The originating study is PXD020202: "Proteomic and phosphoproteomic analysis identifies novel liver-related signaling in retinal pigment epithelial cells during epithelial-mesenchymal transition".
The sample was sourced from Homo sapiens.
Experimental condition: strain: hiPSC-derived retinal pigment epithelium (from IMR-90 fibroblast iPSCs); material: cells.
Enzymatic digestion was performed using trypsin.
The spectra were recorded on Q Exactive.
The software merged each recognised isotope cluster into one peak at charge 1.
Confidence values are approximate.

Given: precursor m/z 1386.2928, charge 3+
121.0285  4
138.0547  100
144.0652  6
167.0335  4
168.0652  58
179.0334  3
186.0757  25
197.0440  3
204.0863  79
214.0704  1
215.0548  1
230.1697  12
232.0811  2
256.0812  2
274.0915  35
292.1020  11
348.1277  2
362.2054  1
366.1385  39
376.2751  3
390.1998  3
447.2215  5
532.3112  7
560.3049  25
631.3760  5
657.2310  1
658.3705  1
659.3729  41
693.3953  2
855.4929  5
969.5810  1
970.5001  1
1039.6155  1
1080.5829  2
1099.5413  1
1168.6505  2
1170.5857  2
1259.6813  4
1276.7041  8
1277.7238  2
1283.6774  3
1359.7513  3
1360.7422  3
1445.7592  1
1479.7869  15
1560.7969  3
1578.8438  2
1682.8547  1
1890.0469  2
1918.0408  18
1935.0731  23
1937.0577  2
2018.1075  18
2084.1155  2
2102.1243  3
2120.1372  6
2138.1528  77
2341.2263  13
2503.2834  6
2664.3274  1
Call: (tmt)-C(cam)GLVPVLAENYNK(tmt) carrying about 2222 Da of N-glycan of unsettled composition (very likely, 90%)
Observed mass: 4155.857 Da
Matched peaks: HexNAc fragment (138.0547); HexNAc fragment (144.0652); HexNAc-2H2O (168.0652); HexNAc-H2O (186.0757); HexNAc (204.0863); intact tag (230.1697); NeuAc-H2O (274.0915); NeuAc (292.1020); a1 (362.2054); HexHexNAc (366.1385); y1 (376.2751); b1 (390.1998); b2 (447.2215); a3 (532.3112); b3 (560.3049); a4 (631.3760); HexHexNAcNeuAc (657.2310); b4 (659.3729); b6 (855.4929); b8 (1039.6155); y7 (1080.5829); b9 (1168.6505); y9-NH3 (1259.6813); y9 (1276.7041); b11 (1445.7592); Y0 (1935.0731); Y1 (2138.1528); Y2 (2341.2263); Y3 (2503.2834)